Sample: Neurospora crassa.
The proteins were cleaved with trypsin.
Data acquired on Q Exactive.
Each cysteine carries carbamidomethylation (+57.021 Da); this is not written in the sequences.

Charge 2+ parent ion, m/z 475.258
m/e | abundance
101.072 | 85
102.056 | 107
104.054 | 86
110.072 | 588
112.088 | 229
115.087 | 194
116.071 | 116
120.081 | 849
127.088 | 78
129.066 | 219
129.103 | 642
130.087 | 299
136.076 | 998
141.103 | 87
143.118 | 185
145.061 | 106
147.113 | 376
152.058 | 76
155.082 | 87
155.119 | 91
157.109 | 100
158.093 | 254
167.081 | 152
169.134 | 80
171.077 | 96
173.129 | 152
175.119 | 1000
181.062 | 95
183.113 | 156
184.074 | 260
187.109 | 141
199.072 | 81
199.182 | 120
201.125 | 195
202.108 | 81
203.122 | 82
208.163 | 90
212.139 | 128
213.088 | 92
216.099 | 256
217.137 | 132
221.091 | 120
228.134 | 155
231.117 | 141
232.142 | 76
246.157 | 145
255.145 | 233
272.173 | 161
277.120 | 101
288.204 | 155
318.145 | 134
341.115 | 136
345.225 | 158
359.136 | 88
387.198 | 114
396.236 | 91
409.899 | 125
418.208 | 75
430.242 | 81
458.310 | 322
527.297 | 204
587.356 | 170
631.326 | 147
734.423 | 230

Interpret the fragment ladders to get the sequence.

Charge 2+ and m/z 475.258 put the neutral mass of the precursor at 948.501 Da.

We read the y series from the C-terminus, starting from water plus a proton (19.018):
y1 175.119: +156.101 = R
y2 246.157: +71.038 = A
y3 345.225: +99.068 = V
y4 458.310: +113.085 = L/I
y5 587.356: +129.046 = E
y6 734.423: +147.067 = F
How far from the last y ion to MH+? 215.09 = a gap that could be N + T, or Q + S

Sequence with mass gaps: <215.09>FELVAR. Mass does not tell L from I, so L stands for either.

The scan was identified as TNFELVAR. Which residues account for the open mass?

215.09 Da is TN, whose residues add up to 215.091.
The peptide's calculated mass is 948.503 Da.

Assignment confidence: 0.99
Fragment ions:
mz,ion
102.056,Imm-E
112.088,Imm-R-NH3
120.081,Imm-F
157.109,y1-H2O
158.093,y1-NH3
175.119,y1
199.072,b2-NH3
216.099,b2
246.157,y2
345.225,y3
458.310,y4
587.356,y5
734.423,y6